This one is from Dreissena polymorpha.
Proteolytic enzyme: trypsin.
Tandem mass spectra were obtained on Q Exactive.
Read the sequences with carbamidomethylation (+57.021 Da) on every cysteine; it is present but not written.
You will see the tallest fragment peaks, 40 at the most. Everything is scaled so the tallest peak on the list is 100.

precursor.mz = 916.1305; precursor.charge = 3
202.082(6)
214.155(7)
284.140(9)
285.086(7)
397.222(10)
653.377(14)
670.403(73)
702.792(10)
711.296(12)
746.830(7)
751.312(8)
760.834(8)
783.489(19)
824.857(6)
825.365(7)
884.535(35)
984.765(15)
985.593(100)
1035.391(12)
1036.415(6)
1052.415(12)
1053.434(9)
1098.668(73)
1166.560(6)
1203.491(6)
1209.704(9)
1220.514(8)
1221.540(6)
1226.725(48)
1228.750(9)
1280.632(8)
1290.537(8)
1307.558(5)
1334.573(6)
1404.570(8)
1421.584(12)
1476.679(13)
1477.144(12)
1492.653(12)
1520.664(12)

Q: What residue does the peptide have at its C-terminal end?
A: That is arginine (R).

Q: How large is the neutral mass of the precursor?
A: 2745.370 Da, found by subtracting 1.00728 from the m/z and multiplying the difference by 3.

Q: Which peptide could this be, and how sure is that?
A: WN(+0.98)GYCVRDPASNVQITTIPWIVR
Confidence: 95%
Alternatives: none close

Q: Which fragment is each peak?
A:
- 670.403: y5
- 783.489: y6 +I
- 884.535: y7 +T
- 985.593: y8 +T
- 1098.668: y9 +I
- 1226.725: y10 +Q
- 1280.632: y22(2+)
- 1052.415: b8
- 1220.514: b10 +PA
- 1307.558: b11 +S
- 1421.584: b12 +N
- 711.296: b12(2+)
- 1520.664: b13 +V
- 760.834: b13(2+)
- 824.857: b14(2+) +Q
- 653.377: y5-NH3
- 1209.704: y10-NH3
- 285.086: b2-NH3
- 1035.391: b8-NH3
- 1203.491: b10-NH3
- 1290.537: b11-NH3
- 1404.570: b12-NH3
- 702.792: b12-NH3(2+)
- 1492.653: a13
- 202.082: internal SN
- 284.140: internal PW
- 397.222: internal IPW
- 825.365: b14(2+) 13C

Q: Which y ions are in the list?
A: y5, y6, y7, y8, y9, y10 and y22.

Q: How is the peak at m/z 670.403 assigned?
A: The annotation at m/z 670.403 is y5, which stands for the last 5 residues (PWIVR), charge 1+.

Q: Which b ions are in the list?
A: b8, b10, b11, b12, b13 and b14.